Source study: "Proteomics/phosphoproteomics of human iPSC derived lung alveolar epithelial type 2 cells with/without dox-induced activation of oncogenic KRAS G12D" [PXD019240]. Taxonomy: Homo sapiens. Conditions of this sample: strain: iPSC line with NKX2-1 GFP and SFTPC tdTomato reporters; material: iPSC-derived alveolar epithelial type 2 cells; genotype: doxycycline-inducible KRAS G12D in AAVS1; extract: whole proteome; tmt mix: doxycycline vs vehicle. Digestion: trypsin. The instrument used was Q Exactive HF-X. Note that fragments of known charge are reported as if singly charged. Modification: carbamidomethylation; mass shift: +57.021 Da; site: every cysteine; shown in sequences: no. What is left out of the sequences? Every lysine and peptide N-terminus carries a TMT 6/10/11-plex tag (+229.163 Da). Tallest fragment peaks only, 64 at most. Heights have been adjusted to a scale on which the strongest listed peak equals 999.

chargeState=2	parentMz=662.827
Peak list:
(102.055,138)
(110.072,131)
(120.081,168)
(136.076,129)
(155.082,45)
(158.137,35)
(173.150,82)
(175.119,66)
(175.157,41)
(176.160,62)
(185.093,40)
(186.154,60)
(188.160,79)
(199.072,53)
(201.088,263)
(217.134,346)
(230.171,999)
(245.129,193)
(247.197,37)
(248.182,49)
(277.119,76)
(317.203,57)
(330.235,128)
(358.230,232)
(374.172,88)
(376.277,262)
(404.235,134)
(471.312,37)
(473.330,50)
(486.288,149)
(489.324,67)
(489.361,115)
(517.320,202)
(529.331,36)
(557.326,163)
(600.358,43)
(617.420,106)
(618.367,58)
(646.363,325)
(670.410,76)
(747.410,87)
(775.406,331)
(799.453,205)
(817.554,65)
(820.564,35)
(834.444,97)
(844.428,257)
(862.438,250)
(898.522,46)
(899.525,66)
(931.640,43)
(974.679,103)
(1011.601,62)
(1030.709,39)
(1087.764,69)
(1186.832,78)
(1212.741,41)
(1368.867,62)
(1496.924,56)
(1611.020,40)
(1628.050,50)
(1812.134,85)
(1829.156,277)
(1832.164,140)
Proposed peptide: SSLEESPFEA (very high)
Calculated monoisotopic mass: 1323.6397 Da; Intensity explained: 44%; Backbone bonds with an ion: 6 of 9; Source protein: Magnesium-dependent phosphatase 1 (MDP1, Q86V88); Location: 167-176; Species: Homo sapiens; Order not shown by the fragments: P7-A10
Peak annotations:
- b1, 317.203
- b2, 404.235
- b3, 517.320
- b4, 646.363
- b5, 775.406
- b6, 862.438
- y2-H2O, 201.088
- b6-H2O, 844.428
- a3, 489.324
- a4, 618.367
- a5, 747.410
- a6, 834.444
- int. PFE, 374.172
- immonium E, 102.055
- immonium F, 120.081
- tag ion, 230.171